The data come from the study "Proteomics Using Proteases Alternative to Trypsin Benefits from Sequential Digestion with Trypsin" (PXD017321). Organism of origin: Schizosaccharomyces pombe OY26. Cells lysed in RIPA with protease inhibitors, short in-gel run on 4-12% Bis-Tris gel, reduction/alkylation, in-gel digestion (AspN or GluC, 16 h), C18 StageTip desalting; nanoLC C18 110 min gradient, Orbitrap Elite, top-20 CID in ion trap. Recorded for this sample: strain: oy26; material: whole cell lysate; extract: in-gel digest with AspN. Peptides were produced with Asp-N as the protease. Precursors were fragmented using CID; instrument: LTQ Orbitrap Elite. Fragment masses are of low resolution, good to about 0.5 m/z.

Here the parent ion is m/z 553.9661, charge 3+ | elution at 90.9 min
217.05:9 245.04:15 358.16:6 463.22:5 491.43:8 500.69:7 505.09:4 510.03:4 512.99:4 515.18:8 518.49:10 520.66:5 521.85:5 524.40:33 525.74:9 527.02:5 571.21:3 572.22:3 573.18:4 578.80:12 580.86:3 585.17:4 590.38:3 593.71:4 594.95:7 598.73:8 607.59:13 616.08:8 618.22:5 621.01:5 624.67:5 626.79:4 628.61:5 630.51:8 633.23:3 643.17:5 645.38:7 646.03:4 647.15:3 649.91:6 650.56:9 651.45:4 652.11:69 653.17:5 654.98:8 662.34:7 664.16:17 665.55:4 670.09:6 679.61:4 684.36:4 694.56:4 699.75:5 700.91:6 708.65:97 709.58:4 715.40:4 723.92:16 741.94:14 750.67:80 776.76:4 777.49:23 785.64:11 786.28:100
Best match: DEIFLWKRNSPLAA
Confidence in the match: 99%
Alternative assignments: nothing close
Modified residues: none; Calculated mass: 1658.8780 Da; Mass error: -0.9 ppm; Observed mass: 1658.876 Da; Order taken from the database: D1-E2, W6-R8, N9-L12
Ions assigned:
| m/z | ion |
|---|---|
| 217.05 | a2 |
| 245.04 | b2 |
| 358.16 | b3 |
| 524.40 | b13^3 |
| 572.22 | y6 |
| 578.80 | y10^2 |
| 618.22 | b5 |
| 652.11 | y11^2 |
| 708.65 | y12^2 |
| 750.67 | b12^2 |
| 786.28 | b13^2 or b6-H2O |